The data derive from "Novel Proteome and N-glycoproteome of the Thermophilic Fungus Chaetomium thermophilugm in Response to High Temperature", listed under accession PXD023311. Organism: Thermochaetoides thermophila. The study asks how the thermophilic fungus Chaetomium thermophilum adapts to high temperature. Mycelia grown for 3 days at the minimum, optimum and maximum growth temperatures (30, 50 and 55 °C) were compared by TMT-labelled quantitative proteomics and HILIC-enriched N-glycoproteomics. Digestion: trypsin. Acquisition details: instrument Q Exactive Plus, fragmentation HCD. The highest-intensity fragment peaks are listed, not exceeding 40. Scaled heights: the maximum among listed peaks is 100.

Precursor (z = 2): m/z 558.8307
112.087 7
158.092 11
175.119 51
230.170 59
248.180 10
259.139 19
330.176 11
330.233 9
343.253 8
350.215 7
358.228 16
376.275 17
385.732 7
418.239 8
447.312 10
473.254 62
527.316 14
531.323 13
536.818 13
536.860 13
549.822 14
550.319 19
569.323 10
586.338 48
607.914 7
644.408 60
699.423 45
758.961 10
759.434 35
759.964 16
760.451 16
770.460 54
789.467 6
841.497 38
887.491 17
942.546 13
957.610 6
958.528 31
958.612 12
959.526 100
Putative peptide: (+229.16)-QDIIAATR
Probability: 0.99
Modified residues: a TMT 6/10/11-plex tag on the N-terminus; Error: -3.0 ppm; Bond coverage: 7 of 7; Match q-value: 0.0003; Protein's organism: Chaetomium thermophilum; Observed mass: 1115.647 Da; Order not shown by the fragments: none
Marked peaks:
- 175.119: y1
- 418.239: y4
- 531.323: y5
- 644.408: y6
- 759.434: y7
- 358.228: b1
- 473.254: b2
- 586.338: b3
- 699.423: b4
- 770.460: b5
- 841.497: b6
- 942.546: b7
- 158.092: y1-NH3
- 259.139: y2-NH3
- 330.176: y3-NH3
- 330.233: a1
- 549.822: precursor-H2O++
- 550.319: precursor-NH3++
- 112.087: immonium R-NH3
- 230.170: tag ion